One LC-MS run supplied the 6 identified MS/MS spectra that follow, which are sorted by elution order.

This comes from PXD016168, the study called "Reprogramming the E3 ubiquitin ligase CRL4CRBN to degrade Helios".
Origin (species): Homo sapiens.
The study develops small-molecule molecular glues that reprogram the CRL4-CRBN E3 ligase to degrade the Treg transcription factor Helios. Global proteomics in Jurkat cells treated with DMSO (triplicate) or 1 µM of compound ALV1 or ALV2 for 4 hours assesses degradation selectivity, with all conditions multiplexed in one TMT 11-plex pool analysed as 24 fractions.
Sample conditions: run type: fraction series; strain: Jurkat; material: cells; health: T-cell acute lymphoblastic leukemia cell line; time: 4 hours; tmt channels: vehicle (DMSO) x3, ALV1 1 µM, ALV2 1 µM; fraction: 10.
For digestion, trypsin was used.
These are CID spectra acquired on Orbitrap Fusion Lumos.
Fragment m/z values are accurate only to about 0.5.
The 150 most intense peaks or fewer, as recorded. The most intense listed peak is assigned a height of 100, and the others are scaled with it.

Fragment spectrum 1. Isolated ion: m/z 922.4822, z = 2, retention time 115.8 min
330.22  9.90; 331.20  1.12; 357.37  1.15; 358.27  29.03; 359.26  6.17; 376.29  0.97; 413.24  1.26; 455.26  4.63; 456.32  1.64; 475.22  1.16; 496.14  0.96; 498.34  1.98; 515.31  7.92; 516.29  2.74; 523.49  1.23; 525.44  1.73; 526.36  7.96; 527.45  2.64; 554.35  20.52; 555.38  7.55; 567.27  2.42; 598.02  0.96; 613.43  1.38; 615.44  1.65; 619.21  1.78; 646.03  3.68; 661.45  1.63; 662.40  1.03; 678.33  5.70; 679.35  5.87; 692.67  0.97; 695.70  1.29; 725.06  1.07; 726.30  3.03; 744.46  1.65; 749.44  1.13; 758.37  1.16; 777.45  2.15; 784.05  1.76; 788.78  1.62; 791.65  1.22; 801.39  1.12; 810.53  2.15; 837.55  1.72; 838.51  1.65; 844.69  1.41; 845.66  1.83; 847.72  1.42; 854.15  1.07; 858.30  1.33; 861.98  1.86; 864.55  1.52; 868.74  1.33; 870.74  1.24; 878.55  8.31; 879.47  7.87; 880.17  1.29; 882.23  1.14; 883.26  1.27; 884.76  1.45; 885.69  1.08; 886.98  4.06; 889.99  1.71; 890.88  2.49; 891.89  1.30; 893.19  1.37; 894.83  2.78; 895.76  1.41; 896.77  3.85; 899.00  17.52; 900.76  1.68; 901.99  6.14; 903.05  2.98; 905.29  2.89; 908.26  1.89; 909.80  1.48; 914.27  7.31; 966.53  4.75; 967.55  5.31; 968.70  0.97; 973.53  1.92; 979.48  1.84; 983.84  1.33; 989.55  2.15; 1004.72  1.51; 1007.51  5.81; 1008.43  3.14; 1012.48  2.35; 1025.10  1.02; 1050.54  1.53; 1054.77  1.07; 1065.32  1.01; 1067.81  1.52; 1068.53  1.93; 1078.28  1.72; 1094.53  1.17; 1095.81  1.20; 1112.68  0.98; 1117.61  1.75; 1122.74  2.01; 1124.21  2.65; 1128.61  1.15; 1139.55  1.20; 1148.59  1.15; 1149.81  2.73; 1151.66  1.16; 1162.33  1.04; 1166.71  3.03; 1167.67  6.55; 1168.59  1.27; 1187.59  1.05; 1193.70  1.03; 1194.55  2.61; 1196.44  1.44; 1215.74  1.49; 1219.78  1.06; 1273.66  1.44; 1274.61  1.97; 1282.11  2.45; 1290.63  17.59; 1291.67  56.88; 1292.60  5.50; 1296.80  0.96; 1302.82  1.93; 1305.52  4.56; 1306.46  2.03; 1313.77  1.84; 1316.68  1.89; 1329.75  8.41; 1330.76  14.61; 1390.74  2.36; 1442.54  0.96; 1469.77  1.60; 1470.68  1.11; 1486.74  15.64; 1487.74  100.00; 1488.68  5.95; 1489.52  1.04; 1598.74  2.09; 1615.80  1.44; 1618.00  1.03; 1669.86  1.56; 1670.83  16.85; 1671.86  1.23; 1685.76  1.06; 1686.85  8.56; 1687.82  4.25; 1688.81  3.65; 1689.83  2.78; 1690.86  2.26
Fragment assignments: 330.22 a(1), 358.27 b(1), 359.26 b(1) isotope, 455.26 b(2), 456.32 b(2) isotope, 515.31 y(5), 516.29 y(5) isotope, 526.36 a(3), 554.35 b(3), 555.38 b(3) isotope, 646.03 y(11)++, 678.33 y(6), 777.45 y(7), 878.55 y(8), 966.53 b(6), 989.55 y(9)-H2O, 1007.51 y(9), 1008.43 y(9) isotope, 1166.71 b(8), 1290.63 y(11), 1329.75 b(9), 1486.74 y(13)
Possible peptides:
  [TMT6plex]-QPVPWETVYPGADR	99%
Theoretical neutral mass: 1842.9467 Da; Source protein: Mitogen-activated protein kinase 7 (MAPK7, Q13164)

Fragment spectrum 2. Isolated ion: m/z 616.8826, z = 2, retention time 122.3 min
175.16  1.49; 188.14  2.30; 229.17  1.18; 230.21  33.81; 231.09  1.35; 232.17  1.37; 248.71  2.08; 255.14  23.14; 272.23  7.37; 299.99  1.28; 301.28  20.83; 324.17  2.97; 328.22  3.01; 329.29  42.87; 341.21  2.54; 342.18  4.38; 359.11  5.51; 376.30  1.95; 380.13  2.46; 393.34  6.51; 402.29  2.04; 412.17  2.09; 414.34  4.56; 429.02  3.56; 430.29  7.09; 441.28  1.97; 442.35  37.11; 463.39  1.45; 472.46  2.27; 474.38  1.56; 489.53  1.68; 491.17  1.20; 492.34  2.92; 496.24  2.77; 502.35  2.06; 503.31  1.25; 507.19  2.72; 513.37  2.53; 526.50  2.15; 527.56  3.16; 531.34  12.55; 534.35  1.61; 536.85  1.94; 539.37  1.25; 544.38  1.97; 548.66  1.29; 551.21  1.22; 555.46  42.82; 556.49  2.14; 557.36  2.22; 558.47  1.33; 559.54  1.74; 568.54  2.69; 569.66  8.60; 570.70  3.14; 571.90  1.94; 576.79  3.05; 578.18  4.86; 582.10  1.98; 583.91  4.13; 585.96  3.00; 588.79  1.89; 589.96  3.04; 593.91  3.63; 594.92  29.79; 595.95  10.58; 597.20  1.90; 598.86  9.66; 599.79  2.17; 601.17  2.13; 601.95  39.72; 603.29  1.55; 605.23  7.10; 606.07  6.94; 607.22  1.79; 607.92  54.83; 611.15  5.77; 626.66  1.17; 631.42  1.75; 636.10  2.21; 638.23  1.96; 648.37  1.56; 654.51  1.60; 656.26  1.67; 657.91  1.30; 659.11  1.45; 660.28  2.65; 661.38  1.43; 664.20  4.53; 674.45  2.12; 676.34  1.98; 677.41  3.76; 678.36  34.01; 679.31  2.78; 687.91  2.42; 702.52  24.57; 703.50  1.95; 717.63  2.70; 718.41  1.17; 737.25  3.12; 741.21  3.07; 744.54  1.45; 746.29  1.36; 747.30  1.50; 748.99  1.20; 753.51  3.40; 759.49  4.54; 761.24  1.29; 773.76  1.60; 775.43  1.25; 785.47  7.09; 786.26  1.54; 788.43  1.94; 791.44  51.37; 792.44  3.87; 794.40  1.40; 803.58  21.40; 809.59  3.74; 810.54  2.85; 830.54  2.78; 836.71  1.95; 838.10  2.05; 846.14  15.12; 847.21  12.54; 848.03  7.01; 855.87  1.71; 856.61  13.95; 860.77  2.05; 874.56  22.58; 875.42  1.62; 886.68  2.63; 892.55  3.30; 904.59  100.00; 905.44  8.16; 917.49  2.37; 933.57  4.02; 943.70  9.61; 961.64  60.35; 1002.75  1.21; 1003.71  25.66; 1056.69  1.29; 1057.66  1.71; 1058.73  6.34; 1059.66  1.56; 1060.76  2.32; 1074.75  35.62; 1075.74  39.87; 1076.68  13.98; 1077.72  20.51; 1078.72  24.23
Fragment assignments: 255.14 y(2)-NH3, 272.23 y(2), 301.28 a(1), 329.29 b(1), 341.21 y(3)-H2O, 342.18 y(3)-NH3, 414.34 a(2), 430.29 y(4), 442.35 b(2), 513.37 y(5)-H2O, 527.56 a(3), 531.34 y(5), 555.46 b(3), 556.49 b(3) isotope, 607.92 prec-H2O++, 678.36 y(6), 679.31 y(6) isotope, 702.52 b(4), 703.50 b(4) isotope, 785.47 b(5)-H2O, 791.44 y(7), 792.44 y(7) isotope, 803.58 b(5), 856.61 b(6)-H2O, 874.56 b(6), 875.42 b(6) isotope, 904.59 y(8), 905.44 y(8) isotope, 943.70 b(7)-H2O, 961.64 b(7), 1058.73 b(8), 1059.66 b(8) isotope
Possible peptides:
  [TMT6plex]-VLLFTASPR	99%
Theoretical neutral mass: 1231.7491 Da; Source protein: Ankyrin repeat- and BTB/POZ domain-containing protein 3 (ABTB3, A6QL63)

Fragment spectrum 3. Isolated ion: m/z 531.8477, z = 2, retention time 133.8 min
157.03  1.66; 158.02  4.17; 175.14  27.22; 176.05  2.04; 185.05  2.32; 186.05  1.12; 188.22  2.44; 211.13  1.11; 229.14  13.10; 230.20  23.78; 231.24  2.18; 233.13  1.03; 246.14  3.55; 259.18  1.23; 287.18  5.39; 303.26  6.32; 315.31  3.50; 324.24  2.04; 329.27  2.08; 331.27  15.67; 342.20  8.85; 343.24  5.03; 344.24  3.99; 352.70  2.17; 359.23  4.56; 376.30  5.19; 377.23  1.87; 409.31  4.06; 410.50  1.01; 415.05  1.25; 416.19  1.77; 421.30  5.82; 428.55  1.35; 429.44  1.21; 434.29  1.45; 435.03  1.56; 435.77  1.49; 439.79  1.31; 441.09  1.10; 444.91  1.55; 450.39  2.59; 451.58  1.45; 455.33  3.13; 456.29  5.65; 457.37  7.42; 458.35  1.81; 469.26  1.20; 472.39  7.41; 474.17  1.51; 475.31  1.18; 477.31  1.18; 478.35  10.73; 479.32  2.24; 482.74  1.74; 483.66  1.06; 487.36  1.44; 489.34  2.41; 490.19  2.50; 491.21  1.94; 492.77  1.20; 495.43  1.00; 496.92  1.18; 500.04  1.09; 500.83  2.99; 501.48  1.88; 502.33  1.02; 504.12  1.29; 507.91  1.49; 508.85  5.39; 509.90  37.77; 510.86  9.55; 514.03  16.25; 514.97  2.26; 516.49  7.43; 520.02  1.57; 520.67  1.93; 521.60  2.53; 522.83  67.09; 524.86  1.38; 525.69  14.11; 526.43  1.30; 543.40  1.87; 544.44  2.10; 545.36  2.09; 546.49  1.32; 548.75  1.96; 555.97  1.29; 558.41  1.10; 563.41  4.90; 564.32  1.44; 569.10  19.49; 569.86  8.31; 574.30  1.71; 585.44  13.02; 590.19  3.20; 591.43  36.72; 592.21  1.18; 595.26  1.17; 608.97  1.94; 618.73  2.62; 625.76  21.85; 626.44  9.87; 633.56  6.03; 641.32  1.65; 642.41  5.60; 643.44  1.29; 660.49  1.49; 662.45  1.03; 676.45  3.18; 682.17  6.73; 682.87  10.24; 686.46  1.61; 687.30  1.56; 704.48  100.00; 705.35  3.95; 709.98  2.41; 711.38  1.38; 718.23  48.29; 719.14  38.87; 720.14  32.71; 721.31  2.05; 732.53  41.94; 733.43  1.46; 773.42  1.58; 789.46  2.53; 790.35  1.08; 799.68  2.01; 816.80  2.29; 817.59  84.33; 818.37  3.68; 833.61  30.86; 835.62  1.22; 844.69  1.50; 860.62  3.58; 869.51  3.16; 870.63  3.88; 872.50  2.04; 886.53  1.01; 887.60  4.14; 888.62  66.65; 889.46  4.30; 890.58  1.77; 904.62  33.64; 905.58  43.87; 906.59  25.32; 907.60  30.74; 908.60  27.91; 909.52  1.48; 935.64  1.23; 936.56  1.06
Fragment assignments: 175.14 y(1), 229.14 y(2)-NH3, 246.14 y(2), 303.26 a(1), 331.27 b(1), 342.20 y(3)-NH3, 359.23 y(3), 450.39 a(2), 455.33 y(4)-NH3, 472.39 y(4), 478.35 b(2), 479.32 b(2) isotope, 522.83 prec-H2O++, 563.41 a(3), 585.44 y(5), 591.43 b(3), 704.48 b(4), 705.35 b(4) isotope, 732.53 y(6), 733.43 y(6) isotope, 817.59 b(5), 860.62 a(6), 870.63 b(6)-H2O, 888.62 b(6), 889.46 b(6) isotope
Possible peptides:
  [TMT6plex]-TFLLLAR	99%
Theoretical neutral mass: 1061.6800 Da; Source protein: Transcription factor IIIB 90 kDa subunit (BRF1, Q92994)

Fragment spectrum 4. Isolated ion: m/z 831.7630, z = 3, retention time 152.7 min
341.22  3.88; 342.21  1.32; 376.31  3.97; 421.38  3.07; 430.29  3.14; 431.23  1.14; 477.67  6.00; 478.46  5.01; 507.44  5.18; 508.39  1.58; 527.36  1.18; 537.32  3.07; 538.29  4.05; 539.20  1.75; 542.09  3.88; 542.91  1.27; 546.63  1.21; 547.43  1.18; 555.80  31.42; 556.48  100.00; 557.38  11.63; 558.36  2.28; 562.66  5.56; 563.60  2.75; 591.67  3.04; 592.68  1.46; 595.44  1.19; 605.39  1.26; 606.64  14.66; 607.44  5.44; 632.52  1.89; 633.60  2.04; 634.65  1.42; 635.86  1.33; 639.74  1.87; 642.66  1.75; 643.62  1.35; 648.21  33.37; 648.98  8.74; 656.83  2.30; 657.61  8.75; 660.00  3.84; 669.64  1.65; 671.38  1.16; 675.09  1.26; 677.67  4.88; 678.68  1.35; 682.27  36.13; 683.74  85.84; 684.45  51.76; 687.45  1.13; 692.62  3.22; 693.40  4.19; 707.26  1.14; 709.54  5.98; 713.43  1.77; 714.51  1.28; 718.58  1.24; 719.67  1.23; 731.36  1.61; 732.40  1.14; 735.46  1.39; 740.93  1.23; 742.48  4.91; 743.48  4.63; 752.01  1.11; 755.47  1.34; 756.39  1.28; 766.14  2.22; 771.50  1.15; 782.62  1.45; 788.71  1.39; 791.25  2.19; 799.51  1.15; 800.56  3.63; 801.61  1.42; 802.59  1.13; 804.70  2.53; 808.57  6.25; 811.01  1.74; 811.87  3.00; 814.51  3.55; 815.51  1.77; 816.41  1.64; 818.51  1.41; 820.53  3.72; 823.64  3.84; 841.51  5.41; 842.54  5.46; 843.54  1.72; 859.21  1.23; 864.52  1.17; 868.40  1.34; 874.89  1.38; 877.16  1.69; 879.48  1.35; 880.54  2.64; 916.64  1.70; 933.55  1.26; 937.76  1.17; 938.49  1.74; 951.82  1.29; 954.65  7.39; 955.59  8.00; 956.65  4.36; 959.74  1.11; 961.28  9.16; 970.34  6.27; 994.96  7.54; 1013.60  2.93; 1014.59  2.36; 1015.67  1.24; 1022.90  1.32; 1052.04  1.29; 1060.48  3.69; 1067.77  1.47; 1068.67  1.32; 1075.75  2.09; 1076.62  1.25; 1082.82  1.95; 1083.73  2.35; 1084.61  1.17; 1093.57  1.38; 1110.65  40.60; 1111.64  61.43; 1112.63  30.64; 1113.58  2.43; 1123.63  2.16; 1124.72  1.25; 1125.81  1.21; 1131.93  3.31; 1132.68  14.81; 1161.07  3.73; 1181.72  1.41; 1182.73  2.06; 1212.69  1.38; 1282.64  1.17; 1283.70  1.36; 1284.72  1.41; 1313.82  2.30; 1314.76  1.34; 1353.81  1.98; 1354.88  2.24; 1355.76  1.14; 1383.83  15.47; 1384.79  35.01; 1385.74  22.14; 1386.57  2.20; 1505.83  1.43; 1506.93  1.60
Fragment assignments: 430.29 b(2), 431.23 b(2) isotope, 555.80 y(10)++, 556.48 y(5), 557.38 y(5) isotope, 591.67 y(11)++, 606.64 b(8)++, 683.74 b(10)-H2O++, 692.62 b(10)++, 742.48 y(6), 841.51 b(5), 954.65 b(6), 1013.60 y(9), 1014.59 y(9) isotope, 1110.65 y(10), 1383.83 b(10)
Possible peptides:
  [TMT6plex]-EAPWQIQETAPPSSWPQVGR	99%
Theoretical neutral mass: 2492.2651 Da; Source protein: Multidrug resistance-associated protein 1 (ABCC1, P33527)

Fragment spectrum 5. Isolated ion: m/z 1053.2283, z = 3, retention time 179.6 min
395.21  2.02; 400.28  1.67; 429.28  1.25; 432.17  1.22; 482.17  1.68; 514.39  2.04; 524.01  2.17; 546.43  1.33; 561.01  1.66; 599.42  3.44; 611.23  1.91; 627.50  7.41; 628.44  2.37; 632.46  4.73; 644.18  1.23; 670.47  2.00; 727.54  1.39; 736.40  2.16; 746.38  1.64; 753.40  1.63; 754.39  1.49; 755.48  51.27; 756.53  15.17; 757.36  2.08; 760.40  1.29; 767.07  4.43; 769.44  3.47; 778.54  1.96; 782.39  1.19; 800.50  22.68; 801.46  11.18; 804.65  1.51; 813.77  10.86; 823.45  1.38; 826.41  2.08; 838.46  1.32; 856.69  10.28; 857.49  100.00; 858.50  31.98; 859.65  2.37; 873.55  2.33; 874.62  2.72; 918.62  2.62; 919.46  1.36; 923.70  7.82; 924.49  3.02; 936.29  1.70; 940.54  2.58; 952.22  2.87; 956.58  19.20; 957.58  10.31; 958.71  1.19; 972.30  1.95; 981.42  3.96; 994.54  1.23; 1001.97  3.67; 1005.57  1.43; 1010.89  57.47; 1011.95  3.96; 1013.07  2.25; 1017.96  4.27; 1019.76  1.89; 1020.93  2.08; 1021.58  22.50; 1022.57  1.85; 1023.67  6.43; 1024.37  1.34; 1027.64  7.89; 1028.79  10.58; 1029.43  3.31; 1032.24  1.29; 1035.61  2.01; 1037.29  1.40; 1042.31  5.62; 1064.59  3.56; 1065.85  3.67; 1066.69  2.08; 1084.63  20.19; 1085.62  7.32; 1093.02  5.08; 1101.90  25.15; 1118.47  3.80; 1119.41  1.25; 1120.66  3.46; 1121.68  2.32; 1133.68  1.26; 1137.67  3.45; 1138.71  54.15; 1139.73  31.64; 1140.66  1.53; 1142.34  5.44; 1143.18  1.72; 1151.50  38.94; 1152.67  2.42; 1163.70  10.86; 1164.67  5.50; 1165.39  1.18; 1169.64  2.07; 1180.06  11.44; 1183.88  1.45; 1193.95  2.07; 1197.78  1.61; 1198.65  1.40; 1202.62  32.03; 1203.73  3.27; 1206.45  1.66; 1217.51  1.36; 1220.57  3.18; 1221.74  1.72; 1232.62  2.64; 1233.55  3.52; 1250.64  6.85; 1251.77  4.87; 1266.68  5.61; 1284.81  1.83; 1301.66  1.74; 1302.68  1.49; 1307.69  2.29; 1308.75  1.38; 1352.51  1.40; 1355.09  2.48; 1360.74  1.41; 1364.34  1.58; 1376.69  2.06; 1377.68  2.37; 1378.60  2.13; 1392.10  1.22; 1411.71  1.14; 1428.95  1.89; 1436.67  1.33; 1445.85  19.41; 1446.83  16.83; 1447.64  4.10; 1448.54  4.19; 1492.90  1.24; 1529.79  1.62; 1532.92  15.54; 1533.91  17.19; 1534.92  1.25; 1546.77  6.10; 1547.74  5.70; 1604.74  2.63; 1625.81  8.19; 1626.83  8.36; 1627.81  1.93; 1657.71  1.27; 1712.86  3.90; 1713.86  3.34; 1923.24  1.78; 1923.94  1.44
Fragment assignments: 514.39 b(4), 627.50 b(5), 628.44 b(5) isotope, 632.46 y(5), 755.48 b(6), 756.53 b(6) isotope, 800.50 y(7), 801.46 y(7) isotope, 813.77 y(16)++, 856.69 y(17)++, 857.49 y(8), 858.50 y(8) isotope, 923.70 b(8), 956.58 y(9), 957.58 y(9) isotope, 1010.89 y(20)++, 1023.67 a(9), 1027.64 y(10), 1028.79 b(19)-H2O++, 1084.63 y(11), 1085.62 y(11) isotope, 1101.90 b(21)++, 1120.66 b(10)-H2O, 1138.71 b(10), 1139.73 b(10) isotope, 1151.50 b(22)++, 1180.06 b(23)++, 1445.85 b(13), 1446.83 b(13) isotope, 1532.92 b(14), 1533.91 b(14) isotope, 1625.81 y(16), 1626.83 y(16) isotope, 1712.86 y(17), 1713.86 y(17) isotope
Possible peptides:
  [TMT6plex]-GLGGLQPAQSPPLSPEDSLGAVGPASLEQR	99%
Theoretical neutral mass: 3156.6618 Da; Source protein: Reduced folate transporter (SLC19A1, P41440)

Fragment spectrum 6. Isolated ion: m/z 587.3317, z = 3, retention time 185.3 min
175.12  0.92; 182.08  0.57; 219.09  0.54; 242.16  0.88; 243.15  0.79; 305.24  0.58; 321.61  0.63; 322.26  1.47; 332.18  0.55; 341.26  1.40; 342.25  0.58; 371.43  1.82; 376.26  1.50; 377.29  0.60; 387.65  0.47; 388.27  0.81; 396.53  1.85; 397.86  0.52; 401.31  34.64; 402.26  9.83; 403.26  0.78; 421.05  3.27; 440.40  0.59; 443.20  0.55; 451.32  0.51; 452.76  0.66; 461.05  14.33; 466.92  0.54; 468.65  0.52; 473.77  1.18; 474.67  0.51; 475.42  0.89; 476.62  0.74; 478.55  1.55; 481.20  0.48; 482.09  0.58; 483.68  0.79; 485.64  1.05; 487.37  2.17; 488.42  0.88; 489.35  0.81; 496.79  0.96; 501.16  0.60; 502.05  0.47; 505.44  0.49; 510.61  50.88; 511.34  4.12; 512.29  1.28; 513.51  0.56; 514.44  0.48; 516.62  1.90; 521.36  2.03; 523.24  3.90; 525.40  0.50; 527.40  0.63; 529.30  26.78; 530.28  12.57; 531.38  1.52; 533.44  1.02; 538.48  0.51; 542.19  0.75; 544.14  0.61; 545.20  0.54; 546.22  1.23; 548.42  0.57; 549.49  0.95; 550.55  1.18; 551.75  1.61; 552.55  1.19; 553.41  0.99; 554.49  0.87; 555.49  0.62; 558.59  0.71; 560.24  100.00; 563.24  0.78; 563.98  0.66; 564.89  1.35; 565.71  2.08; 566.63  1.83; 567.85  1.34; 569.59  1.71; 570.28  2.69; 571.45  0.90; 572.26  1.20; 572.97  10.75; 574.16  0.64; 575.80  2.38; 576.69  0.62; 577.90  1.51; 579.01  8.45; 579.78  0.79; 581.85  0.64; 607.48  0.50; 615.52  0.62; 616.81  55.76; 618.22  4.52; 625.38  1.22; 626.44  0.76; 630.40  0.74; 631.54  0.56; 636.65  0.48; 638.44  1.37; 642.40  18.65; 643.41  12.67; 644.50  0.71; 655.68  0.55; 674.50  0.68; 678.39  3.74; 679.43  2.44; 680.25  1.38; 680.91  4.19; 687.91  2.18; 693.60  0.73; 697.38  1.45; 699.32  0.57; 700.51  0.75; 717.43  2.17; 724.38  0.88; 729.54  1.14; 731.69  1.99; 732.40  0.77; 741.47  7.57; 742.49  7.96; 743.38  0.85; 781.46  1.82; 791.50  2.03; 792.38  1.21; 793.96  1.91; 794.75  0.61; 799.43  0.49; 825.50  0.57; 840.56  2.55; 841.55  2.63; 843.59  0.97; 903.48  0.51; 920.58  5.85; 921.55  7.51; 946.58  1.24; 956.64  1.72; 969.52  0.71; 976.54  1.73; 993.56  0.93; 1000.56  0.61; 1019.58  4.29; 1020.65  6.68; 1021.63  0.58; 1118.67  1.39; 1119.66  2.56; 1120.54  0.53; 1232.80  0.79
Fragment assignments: 401.31 y(3), 402.26 y(3) isotope, 421.05 y(7)++, 461.05 b(6)++, 510.61 b(7)++, 511.34 y(4)-H2O, 512.29 y(4)-H2O isotope, 521.36 a(3), 529.30 y(4), 530.28 y(4) isotope, 560.24 b(8)++, 616.81 b(9)++, 642.40 y(5), 678.39 b(4), 741.47 y(6), 791.50 b(5), 792.38 b(5) isotope, 840.56 y(7), 920.58 b(6), 1019.58 b(7)
Possible peptides:
  [TMT6plex]-TFAELEVVLQPER	99%
Theoretical neutral mass: 1758.9719 Da; Source protein: Zinc finger and BTB domain-containing protein 11 (ZBTB11, O95625)